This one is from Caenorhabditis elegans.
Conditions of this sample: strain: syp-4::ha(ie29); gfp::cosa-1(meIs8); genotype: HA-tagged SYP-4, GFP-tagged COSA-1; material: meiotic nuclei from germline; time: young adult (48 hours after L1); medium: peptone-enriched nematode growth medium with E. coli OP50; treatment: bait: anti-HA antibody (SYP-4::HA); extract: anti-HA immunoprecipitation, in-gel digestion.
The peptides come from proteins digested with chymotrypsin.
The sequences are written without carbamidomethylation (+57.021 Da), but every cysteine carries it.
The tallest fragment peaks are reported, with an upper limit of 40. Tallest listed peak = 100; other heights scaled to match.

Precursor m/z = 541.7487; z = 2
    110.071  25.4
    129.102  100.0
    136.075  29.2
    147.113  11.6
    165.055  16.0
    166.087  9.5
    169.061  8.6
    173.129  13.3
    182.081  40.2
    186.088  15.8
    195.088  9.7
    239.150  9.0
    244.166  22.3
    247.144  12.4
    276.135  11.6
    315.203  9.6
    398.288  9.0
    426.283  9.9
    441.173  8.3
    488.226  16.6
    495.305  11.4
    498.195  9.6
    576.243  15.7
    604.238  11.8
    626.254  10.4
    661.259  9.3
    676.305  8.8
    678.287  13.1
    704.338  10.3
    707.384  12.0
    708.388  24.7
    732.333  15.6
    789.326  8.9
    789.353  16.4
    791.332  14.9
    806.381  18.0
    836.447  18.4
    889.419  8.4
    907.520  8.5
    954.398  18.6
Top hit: KYDSTHGQF (confidence 0.99)
Calculated monoisotopic mass: 1081.4829 Da; Mass error: -0.0 ppm; Cleavages seen: 7 of 8; Measured neutral mass: 1081.483 Da
Ions assigned: 136.075 Y immonium, 110.071 H immonium, 954.398 y8, 488.226 y4, 789.353 b7, 732.333 b6, 791.332 y7, 276.135 y2-H2O, 704.338 a6, 166.087 y1, 676.305 y6, 441.173 internal DSTH